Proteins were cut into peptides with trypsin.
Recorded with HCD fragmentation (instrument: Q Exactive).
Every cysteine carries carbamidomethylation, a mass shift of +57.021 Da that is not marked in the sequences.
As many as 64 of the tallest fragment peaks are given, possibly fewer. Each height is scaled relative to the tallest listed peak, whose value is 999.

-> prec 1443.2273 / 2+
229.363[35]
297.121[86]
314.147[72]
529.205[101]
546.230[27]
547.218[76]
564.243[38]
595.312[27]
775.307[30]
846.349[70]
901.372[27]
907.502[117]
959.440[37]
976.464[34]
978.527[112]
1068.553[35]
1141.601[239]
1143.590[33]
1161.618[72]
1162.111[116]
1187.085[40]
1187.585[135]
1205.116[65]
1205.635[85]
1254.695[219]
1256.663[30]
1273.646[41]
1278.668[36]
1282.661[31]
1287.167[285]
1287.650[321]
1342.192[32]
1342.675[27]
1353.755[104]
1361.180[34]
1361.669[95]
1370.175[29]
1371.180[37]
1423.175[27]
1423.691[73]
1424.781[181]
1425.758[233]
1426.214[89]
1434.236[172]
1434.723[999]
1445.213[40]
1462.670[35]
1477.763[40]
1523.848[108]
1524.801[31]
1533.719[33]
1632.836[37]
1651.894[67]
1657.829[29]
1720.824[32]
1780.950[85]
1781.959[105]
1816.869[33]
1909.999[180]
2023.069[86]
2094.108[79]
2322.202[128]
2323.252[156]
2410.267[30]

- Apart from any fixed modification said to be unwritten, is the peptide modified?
  No, nothing to report.

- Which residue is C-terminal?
  Lysine, written K.

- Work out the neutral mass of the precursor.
  It comes to 2884.440 Da, via (m/z − 1.00728) × 2.

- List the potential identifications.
  QGQYSPMAIEEQVAVIYAGVRGYLDK, secure, 99%

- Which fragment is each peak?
  y5 = 595.31; y8 = 907.50; y9 = 978.53; y10 = 1141.60; y11 = 1254.70; y12 = 1353.76; y13 = 1424.78; y14 = 1523.85; y15 = 1651.89; y16 = 1780.95; y17 = 1910.00; y18 = 2023.07; y19 = 2094.11; y21 = 2322.20; y21^2 = 1161.62; y22^2 = 1205.12; b3 = 314.15; b5 = 564.24; b9 = 976.46; b25^2 = 1370.18; y24-NH3^2 = 1342.19; b3-NH3 = 297.12; b5-H2O = 546.23; b5-NH3 = 547.22; b7-NH3 = 775.31; b8-NH3 = 846.35; b9-NH3 = 959.44; b25-H2O^2 = 1361.18; b25-NH3^2 = 1361.67; precursor-H2O^2 = 1434.24; precursor-NH3^2 = 1434.72; y21^2 iso1 = 1162.11; y16 iso1 = 1781.96

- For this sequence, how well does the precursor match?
  By calculation the m/z is 1443.2287, which means an error of -1.0 ppm.

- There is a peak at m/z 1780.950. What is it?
  mz=1780.950; ion=y16; description=the last 16 residues (EQVAVIYAGVRGYLDK), charge 1+